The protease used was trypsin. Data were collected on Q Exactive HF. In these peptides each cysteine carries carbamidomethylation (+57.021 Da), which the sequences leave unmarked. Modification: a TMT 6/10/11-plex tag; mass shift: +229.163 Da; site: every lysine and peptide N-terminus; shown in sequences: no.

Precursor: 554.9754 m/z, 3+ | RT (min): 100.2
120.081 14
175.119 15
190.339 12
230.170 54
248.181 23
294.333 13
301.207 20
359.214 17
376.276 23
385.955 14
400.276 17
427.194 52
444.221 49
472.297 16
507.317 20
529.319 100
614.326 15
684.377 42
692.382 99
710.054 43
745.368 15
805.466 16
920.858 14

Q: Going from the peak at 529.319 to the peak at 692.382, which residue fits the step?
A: Between the peaks lies a gap of 163.063, matching tyrosine (Y), for which the residue mass is 163.063.

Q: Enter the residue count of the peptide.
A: A total of 13 residues.

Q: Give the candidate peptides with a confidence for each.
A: AVEYLLMGIPGDR - confident

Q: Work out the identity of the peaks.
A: 529.319 (b3) | 692.382 (b4) | 230.170 (intact tag) | 427.194 (y4-NH3) | 444.221 (y4) | 301.207 (b1) | 400.276 (b2) | 805.466 (b5) | 745.368 (y7) | 175.119 (y1) | 614.326 (y6)